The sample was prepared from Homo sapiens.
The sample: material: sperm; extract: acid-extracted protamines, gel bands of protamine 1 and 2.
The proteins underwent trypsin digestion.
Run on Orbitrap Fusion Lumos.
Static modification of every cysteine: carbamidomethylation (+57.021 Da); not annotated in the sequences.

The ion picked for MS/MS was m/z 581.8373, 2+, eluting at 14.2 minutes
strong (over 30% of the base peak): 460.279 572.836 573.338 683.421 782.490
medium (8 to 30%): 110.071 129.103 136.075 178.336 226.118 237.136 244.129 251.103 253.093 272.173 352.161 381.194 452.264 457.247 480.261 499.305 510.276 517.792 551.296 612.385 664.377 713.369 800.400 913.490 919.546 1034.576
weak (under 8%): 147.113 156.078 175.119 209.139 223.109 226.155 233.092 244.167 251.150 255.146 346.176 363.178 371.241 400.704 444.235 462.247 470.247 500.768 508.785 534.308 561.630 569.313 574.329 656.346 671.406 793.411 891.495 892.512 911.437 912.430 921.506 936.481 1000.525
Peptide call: KDHVALQVPR (confident, 99%)
PTMs: none | Elemental formula: C51H87N17O14 | Theoretical neutral mass: 1161.6618 Da | Mass error: -1.5 ppm | Intensity explained: 69% | Bonds covered: 9 of 9 | Organism: Homo sapiens | Neutral mass: 1161.660 Da | Residues the ladder does not order: none
Peak labels:
y(6): 683.421
y(8)(2+): 460.279
y(7): 782.490
precursor-H2O(2+) M+1: 573.338
precursor-H2O(2+): 572.836
b(4): 480.261
y(9)(2+): 517.792
y(5): 612.385
y(8): 919.546
y(9): 1034.576
y(4): 499.305
y(2): 272.173
b(3): 381.194
internal HV: 237.136
H immonium: 110.071
internal DH: 253.093
internal DHV: 352.161
b(2)-H2O: 226.118
b(2): 244.129
b(6): 664.377
b(5): 551.296
a(4): 452.264
y(2)-NH3: 255.146
b(4)-H2O: 462.247
y(1): 175.119
b(3)-H2O: 363.178
internal HV-CO: 209.139
b(8): 891.495
y(3): 371.241
y(9)-H2O(2+): 508.785